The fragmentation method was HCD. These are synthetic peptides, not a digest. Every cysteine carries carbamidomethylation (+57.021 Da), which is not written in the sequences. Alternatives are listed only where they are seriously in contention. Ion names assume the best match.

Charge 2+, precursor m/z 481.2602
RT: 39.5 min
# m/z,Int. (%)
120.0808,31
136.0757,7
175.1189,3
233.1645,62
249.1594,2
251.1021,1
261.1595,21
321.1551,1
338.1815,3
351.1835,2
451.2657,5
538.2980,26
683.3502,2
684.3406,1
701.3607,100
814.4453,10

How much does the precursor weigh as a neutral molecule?
960.506 Da = 2 × (m/z − 1.00728).

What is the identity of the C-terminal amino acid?
Arginine (R).

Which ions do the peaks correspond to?
175.12  y1 +R
338.18  y2 +Y
451.27  y3 +L
538.30  y4 +S
701.36  y5 +Y
351.18  y5 2+
814.45  y6 +L
261.16  b2 +FL
321.16  y2-NH3
683.35  y5-H2O
684.34  y5-NH3
233.16  a2
251.10  YS internal
120.08  imm(F)
136.08  imm(Y)

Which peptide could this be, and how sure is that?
{"FLYSLYR": "99%"}

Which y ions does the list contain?
y1, y2, y3, y4, y5 and y6.